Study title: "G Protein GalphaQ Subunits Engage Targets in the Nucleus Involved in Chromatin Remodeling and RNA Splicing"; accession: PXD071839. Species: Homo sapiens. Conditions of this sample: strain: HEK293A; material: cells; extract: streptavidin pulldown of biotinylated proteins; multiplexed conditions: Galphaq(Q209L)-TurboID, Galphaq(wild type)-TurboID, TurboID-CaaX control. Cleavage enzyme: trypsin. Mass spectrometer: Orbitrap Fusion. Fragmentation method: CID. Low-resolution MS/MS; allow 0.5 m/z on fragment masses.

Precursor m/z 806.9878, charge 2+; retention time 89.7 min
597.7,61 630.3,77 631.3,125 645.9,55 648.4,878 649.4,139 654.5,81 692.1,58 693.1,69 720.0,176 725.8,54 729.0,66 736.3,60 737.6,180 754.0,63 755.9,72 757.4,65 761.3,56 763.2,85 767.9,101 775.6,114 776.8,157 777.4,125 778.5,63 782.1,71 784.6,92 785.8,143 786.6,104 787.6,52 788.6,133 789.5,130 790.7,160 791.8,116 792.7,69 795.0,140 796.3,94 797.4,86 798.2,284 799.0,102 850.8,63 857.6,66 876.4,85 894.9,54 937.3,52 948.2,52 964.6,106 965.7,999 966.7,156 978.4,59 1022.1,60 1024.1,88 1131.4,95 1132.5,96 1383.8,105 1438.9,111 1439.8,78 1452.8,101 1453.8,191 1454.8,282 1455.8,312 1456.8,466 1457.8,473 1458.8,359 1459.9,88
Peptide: [+304.2071]-K[+304.2071]LDQTIMR, probability 0.98
PTMs: a TMTpro tag on the N-terminus and a TMTpro tag on K1
Elemental formula: C58[13C]14H127N15[15N]4O19S
Calculated mass: 1611.9627 Da
Error: -1.1 ppm
Explained intensity: 35%
Measured neutral mass: 1611.961 Da
Order taken from the database: Q4-M7
Marked peaks: {"y5-H2O": 630.3, "y5-NH3": 631.3, "y5": 648.4, "y5 M+1": 649.4, "b1": 737.6, "y6": 763.2, "precursor-H2O^2": 798.2, "b2": 850.8, "y7": 876.4, "b3": 965.7, "b3 M+1": 966.7, "b7": 1438.9, "b7 M+1": 1439.8}